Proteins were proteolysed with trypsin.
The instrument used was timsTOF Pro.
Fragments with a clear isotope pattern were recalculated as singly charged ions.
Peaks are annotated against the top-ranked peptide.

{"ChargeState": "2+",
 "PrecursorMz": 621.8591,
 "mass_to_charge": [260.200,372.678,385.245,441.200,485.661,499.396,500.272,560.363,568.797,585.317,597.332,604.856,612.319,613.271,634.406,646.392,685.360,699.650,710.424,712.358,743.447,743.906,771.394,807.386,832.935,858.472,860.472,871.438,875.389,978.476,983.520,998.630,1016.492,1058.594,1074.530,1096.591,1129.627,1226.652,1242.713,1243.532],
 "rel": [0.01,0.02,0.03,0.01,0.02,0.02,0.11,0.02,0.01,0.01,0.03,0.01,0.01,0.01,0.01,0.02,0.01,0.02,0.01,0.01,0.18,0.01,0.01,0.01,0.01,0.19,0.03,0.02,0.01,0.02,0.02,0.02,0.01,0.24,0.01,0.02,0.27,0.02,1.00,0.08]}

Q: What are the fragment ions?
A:
mz,ion
260.200,y2 +IK
646.392,y5 +SWI
743.447,y6 +P
858.472,y7 +D
1058.594,y8 +K(+72.02)
1129.627,y9 +A
385.245,b3 +IAK(+72.02)
500.272,b4 +D
983.520,b8
1242.713,p

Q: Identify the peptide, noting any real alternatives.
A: IAK(+72.02)DPSWIIK, high, 90%

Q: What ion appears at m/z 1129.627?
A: What appears at m/z 1129.627 is y9, namely the last 9 residues (AKDPSWIIK), charge 1+.

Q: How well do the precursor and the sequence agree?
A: Theoretical m/z = 621.8583, thus error = +1.3 ppm.